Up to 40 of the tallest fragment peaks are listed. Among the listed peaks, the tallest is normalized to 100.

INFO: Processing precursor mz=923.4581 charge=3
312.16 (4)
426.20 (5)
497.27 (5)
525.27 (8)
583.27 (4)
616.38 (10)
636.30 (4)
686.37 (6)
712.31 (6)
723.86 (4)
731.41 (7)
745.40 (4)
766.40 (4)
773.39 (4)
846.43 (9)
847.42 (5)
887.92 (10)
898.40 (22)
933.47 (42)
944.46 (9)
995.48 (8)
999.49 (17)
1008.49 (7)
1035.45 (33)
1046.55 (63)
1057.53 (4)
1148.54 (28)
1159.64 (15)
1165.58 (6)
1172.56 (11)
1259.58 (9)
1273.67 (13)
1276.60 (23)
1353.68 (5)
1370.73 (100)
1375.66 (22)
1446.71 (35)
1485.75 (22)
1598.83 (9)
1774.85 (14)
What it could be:
1. DIPVDNVQLNDVAVQLHWEEGYSK 99%
Elemental formula: C123H186N32O41
Intensity explained: 46%
Bond coverage: 14 of 23
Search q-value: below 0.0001
Protein's organism: Toxoplasma gondii
Identified fragments: 312.16 internal PVD | 426.20 internal PVDN | 525.27 internal PVDNV | 583.27 y5 | 636.30 b6-H2O | 712.31 y6 | 723.86 y12++ | 773.39 y13++ | 847.42 y22+++ | 887.92 y15++ | 898.40 y7 | 944.46 y16++ | 999.49 y17-H2O++ | 1008.49 y17++ | 1035.45 y8 | 1148.54 y9 | 1172.56 y20++ | 1259.58 y10-NH3 | 1276.60 y10 | 1375.66 y11 | 1446.71 y12 | 1774.85 y15

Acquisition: Organisms in this study: Homo sapiens and Toxoplasma gondii RH. Recorded for this sample: strain: RH AP2XII-1 mAID / AP2XI-2 mAID; material: infected human foreskin fibroblast cells; genotype: AP2XII-1 and AP2XI-2 conditional double knockdown (auxin-inducible degron); treatment: indole-3-acetic acid (AP2 depletion); time: 48 h; medium: DMEM with 10% fetal bovine serum. Proteolysis: trypsin. Spectra from Q Exactive HF.